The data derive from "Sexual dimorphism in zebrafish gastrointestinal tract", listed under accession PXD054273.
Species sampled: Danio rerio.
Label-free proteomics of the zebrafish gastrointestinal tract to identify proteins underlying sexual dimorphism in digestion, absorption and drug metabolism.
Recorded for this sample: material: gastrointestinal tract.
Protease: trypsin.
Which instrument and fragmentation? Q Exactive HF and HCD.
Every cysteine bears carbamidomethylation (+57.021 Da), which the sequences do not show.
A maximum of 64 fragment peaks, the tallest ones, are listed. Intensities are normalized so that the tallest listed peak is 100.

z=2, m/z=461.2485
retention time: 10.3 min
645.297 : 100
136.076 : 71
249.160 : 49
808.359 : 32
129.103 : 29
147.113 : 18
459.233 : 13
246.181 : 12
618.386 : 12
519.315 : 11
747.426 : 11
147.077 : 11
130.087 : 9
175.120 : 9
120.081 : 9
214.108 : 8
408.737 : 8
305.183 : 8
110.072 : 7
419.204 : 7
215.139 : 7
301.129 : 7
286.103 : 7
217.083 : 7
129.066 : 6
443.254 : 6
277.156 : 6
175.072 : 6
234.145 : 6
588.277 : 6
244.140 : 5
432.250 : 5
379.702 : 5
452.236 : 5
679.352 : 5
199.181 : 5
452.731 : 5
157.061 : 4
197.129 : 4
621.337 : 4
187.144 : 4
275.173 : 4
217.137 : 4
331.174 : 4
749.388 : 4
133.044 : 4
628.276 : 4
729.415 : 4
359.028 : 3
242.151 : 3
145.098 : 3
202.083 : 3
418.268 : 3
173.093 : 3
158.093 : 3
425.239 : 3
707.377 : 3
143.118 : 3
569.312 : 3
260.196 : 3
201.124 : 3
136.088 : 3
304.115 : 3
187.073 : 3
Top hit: SSEVTLASK
ID confidence: 99%
Mods: none | Precursor mass error: +1.1 ppm | Bond coverage: 7 of 8 | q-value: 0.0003 | Neutral mass: 920.482 Da | Residues the ladder does not order: none
Ion assignments:
645.297 : 100 = ?
136.076 : 71 = ?
249.160 : 49 = ?
808.359 : 32 = ?
129.103 : 29 = y1-H2O
147.113 : 18 = y1
459.233 : 13 = ?
246.181 : 12 = ?
618.386 : 12 = y6
519.315 : 11 = y5
747.426 : 11 = y7
147.077 : 11 = a2
130.087 : 9 = y1-NH3
175.120 : 9 = ?
120.081 : 9 = ?
214.108 : 8 = ?
408.737 : 8 = ?
305.183 : 8 = y3
110.072 : 7 = ?
419.204 : 7 = ?
215.139 : 7 = ?
301.129 : 7 = ?
286.103 : 7 = b3-H2O
217.083 : 7 = ?
129.066 : 6 = ?
443.254 : 6 = int(EVTL)
277.156 : 6 = ?
175.072 : 6 = b2
234.145 : 6 = y2
588.277 : 6 = ?
244.140 : 5 = ?
432.250 : 5 = ?
379.702 : 5 = ?
452.236 : 5 = ?
679.352 : 5 = ?
199.181 : 5 = ?
452.731 : 5 = precursor-NH3++
157.061 : 4 = b2-H2O
197.129 : 4 = ?
621.337 : 4 = ?
187.144 : 4 = ?
275.173 : 4 = ?
217.137 : 4 = ?
331.174 : 4 = ?
749.388 : 4 = ?
133.044 : 4 = ?
628.276 : 4 = ?
729.415 : 4 = y7-H2O
359.028 : 3 = ?
242.151 : 3 = ?
145.098 : 3 = ?
202.083 : 3 = ?
418.268 : 3 = y4
173.093 : 3 = ?
158.093 : 3 = ?
425.239 : 3 = ?
707.377 : 3 = ?
143.118 : 3 = ?
569.312 : 3 = ?
260.196 : 3 = ?
201.124 : 3 = y4-NH3++
136.088 : 3 = ?
304.115 : 3 = b3
187.073 : 3 = ?